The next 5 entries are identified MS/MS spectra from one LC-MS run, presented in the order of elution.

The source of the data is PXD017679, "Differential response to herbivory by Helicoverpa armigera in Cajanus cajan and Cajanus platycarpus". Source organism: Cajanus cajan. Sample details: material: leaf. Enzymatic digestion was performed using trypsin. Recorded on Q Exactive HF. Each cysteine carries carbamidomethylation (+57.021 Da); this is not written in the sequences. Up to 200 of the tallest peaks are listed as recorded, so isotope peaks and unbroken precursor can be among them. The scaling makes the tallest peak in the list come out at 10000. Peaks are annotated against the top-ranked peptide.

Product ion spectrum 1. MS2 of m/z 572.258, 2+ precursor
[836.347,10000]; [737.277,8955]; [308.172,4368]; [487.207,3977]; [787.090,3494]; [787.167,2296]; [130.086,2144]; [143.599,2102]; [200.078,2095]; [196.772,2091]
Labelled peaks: 130.086 -> y1-NH3; 308.172 -> b3; 487.207 -> y8++; 737.277 -> y6; 836.347 -> y7
Leading candidate: LGHVDCDAEK (90%)
PTMs: only the fixed ones
Intensity explained: 71%
Protein match: protein disulfide-isomerase (KK1_005758, A0A151U1I5)
Precursor neutral mass: 1142.501 Da

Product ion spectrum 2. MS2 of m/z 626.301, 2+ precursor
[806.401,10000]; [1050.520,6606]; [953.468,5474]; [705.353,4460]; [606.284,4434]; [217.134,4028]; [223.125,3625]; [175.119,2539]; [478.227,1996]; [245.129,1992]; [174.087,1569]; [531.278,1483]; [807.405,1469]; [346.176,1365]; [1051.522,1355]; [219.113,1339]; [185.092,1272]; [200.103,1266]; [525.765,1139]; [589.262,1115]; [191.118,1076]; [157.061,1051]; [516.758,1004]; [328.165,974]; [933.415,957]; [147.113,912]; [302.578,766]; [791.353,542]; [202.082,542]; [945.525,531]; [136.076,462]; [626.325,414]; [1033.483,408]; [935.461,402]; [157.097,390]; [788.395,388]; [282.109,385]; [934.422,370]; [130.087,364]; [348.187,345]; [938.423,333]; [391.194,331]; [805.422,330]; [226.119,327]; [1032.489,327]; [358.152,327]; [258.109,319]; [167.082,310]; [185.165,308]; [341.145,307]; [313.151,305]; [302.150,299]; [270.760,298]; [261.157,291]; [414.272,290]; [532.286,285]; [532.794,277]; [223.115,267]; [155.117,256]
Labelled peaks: 157.097 -> int SP-CO; 167.082 -> int SP-H2O; 174.087 -> a2; 175.119 -> y1; 185.092 -> int SP; 202.082 -> b2; 217.134 -> int PF-CO; 245.129 -> int PF; 282.109 -> b3-NH3; 328.165 -> int PFT-H2O; 346.176 -> int PFT; 391.194 -> y3; 478.227 -> y4; 516.758 -> y9-H2O++; 525.765 -> y9++; 589.262 -> y5-NH3; 606.284 -> y5; 705.353 -> y6; 788.395 -> y7-H2O; 806.401 -> y7; 807.405 -> y7 13C; 935.461 -> y8-H2O; 953.468 -> y8; 1050.520 -> y9; 1051.522 -> y9 13C
Leading candidate: NSPFTVQSSER (99%)
PTMs: none
Intensity explained: 73%
Protein match: Thioredoxin reductase (KK1_006300, A0A151U2X8)
Precursor neutral mass: 1250.587 Da

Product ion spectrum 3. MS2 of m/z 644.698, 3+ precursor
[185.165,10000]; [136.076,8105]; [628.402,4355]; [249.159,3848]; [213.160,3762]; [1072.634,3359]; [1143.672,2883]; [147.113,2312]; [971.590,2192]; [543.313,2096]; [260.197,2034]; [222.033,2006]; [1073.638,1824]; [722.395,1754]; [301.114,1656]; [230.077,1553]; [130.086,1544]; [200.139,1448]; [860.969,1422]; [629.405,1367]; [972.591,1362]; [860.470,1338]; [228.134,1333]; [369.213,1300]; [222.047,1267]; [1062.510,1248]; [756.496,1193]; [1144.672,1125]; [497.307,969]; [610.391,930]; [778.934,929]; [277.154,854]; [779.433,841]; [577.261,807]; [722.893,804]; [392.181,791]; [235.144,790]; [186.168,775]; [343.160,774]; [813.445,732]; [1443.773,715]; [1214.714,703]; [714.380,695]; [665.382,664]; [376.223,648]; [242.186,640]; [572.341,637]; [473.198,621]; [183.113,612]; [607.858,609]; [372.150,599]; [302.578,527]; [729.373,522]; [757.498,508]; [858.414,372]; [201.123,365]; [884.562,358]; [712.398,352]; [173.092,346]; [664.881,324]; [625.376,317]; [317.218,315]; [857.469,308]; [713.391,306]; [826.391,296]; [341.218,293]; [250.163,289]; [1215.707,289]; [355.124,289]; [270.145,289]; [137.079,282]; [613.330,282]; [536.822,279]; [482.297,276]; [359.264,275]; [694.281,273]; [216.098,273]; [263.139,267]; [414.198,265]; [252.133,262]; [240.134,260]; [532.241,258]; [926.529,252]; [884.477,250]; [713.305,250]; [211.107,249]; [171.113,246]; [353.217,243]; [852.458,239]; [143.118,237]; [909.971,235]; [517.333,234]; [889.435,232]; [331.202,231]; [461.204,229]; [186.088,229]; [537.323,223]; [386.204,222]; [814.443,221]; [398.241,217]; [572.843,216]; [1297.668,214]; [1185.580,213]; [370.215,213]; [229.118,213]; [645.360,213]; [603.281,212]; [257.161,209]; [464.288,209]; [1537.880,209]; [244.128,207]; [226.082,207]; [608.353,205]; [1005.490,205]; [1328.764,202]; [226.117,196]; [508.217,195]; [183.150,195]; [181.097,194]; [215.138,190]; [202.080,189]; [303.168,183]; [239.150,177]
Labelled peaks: 130.086 -> y1-NH3; 136.076 -> imm(Y); 137.079 -> imm(Y) 13C; 143.118 -> int AV-CO; 147.113 -> y1; 171.113 -> int AV; 173.092 -> int AT; 185.165 -> a2; 186.088 -> int NA; 186.168 -> a2 13C; 201.123 -> int LD-CO; 202.080 -> int DN-CO; 213.160 -> b2; 216.098 -> int SQ; 226.117 -> int AAT-H2O; 229.118 -> int LD; 230.077 -> int DN; 235.144 -> int VY-CO; 242.186 -> y2-H2O; 244.128 -> int AAT; 249.159 -> int YL-CO; 250.163 -> int YL-CO 13C; 252.133 -> int PTA-H2O; 257.161 -> int QK; 260.197 -> y2; 263.139 -> int VY; 270.145 -> int PTA; 277.154 -> int YL; 301.114 -> int DNA; 343.160 -> int LDN; 359.264 -> y3; 369.213 -> int PTAV; 370.215 -> int PTAV 13C; 372.150 -> int DNAA; 376.223 -> b3; 392.181 -> int YLD; 398.241 -> int KPTA; 414.198 -> int LDNA; 482.297 -> int PTAVL; 536.822 -> y10++; 537.323 -> y10++ 13C; 572.341 -> y11++; 572.843 -> y11++ 13C; 607.858 -> y12++; 610.391 -> y6-H2O; 628.402 -> y6; 629.405 -> y6 13C; 664.881 -> y13++; 713.391 -> y14-H2O++; 722.395 -> y14++; 722.893 -> y14++ 13C; 756.496 -> y7; 757.498 -> y7 13C; 778.934 -> y15++; 779.433 -> y15++ 13C; 860.470 -> y16++; 860.969 -> y16++ 13C; 884.477 -> b17-H2O++; 884.562 -> y8; 971.590 -> y9; 972.591 -> y9 13C; 1072.634 -> y10; 1073.638 -> y10 13C; 1143.672 -> y11; 1144.672 -> y11 13C; 1214.714 -> y12; 1215.707 -> y12 13C; 1328.764 -> y13; 1443.773 -> y14
Leading candidate: LVYLDNAATSQKPTAVLK (99%)
PTMs: none
Intensity explained: 76%
Protein match: cysteine desulfurase (KK1_037605, A0A151REY6)
Precursor neutral mass: 1931.072 Da

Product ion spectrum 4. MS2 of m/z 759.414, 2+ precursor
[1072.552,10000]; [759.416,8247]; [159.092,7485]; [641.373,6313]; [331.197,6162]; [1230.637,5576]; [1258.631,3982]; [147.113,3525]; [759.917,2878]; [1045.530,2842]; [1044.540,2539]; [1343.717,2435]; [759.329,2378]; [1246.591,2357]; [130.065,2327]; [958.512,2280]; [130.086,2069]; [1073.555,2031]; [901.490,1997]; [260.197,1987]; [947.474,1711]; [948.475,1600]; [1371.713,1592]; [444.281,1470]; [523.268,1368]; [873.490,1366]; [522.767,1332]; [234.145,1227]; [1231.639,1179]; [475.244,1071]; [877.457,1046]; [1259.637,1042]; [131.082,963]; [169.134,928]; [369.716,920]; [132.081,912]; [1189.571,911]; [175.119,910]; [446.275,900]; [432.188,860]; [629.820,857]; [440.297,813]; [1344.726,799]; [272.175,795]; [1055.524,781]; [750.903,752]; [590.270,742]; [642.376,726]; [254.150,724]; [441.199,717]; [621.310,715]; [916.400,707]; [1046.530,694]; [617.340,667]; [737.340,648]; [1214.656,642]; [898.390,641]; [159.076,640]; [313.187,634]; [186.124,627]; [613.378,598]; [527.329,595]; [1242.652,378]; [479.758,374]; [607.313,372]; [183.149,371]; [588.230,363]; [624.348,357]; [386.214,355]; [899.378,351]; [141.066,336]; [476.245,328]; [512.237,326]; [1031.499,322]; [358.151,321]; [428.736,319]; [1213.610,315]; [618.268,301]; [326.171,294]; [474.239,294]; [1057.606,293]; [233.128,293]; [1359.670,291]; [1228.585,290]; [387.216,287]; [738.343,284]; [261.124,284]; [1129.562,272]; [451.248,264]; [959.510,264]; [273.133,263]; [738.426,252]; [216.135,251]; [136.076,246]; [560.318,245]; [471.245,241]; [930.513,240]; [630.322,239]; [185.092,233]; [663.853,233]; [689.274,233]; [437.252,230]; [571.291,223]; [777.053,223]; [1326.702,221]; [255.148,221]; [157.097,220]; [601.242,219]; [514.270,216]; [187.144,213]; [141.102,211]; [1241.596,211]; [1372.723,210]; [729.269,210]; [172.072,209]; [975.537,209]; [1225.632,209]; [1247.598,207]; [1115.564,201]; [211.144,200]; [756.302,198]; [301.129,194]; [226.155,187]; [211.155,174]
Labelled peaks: 130.086 -> y1-NH3; 136.076 -> imm(Y); 147.113 -> y1; 159.092 -> imm(W); 172.072 -> int GN; 233.128 -> int PY-CO; 260.197 -> y2; 261.124 -> int PY; 273.133 -> int NW-CO; 301.129 -> int NW; 358.151 -> int GNW; 369.716 -> b7++; 432.188 -> int NPYG; 440.297 -> b4; 446.275 -> y3; 451.248 -> b8++; 471.245 -> b9-NH3++; 479.758 -> b9++; 527.329 -> b5; 560.318 -> y4; 613.378 -> a6; 617.340 -> y5; 618.268 -> int PYGNW; 621.310 -> b11-NH3++; 624.348 -> b6-NH3; 629.820 -> b11++; 630.322 -> b11++ 13C; 641.373 -> b6; 642.376 -> b6 13C; 738.426 -> b7; 750.903 -> prec-NH3++; 759.416 -> prec++; 759.917 -> prec++ 13C; 873.490 -> a8; 877.457 -> y7; 901.490 -> b8; 930.513 -> a9; 958.512 -> b9; 959.510 -> b9 13C; 1055.524 -> b10-NH3; 1072.552 -> b10; 1073.555 -> b10 13C; 1230.637 -> a11; 1231.639 -> a11 13C; 1241.596 -> b11-NH3; 1258.631 -> b11; 1259.637 -> b11 13C; 1343.717 -> y12-H2O; 1344.726 -> y12-H2O 13C; 1371.713 -> b12; 1372.723 -> b12 13C
Leading candidate: RVALSNPYGNWIK (99%)
PTMs: none
Intensity explained: 61%
Protein match: glutamate synthase (ferredoxin) (KK1_032080, A0A151RUY7)
Precursor neutral mass: 1516.813 Da

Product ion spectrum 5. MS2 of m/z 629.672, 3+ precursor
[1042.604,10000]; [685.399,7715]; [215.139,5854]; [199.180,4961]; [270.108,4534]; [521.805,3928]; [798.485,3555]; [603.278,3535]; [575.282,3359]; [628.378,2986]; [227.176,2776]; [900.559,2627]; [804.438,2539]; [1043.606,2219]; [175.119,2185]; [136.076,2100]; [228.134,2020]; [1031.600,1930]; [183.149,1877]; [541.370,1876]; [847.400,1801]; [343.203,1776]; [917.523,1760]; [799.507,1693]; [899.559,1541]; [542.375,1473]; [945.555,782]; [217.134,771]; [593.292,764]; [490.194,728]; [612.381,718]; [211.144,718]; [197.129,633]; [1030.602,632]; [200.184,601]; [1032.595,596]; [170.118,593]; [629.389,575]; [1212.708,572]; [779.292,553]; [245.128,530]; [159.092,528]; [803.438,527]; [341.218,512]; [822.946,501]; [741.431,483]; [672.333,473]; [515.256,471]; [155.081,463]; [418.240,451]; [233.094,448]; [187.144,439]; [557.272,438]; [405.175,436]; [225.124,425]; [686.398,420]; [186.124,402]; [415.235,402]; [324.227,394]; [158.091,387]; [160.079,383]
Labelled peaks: 136.076 -> imm(Y); 155.081 -> int PG; 158.091 -> y1-NH3; 175.119 -> y1; 183.149 -> int IP-CO; 211.144 -> int IP; 215.139 -> a2; 217.134 -> int PF-CO; 225.124 -> b2-H2O; 245.128 -> int PF; 270.108 -> int PGD; 343.203 -> y6++; 415.235 -> int GLPF; 418.240 -> y3; 490.194 -> int PGDYG; 521.805 -> y9++; 603.278 -> int PGDYGL; 685.399 -> y6; 686.398 -> y6 13C; 798.485 -> y7; 822.946 -> y15++; 945.555 -> y8; 1042.604 -> y9; 1043.606 -> y9 13C; 1212.708 -> y11
Leading candidate: EIPGDYGLPFIGPIKDR (99%)
PTMs: none
Intensity explained: 56%
Protein match: Allene oxide synthase (KK1_042743, A0A151R0R1)
Precursor neutral mass: 1885.994 Da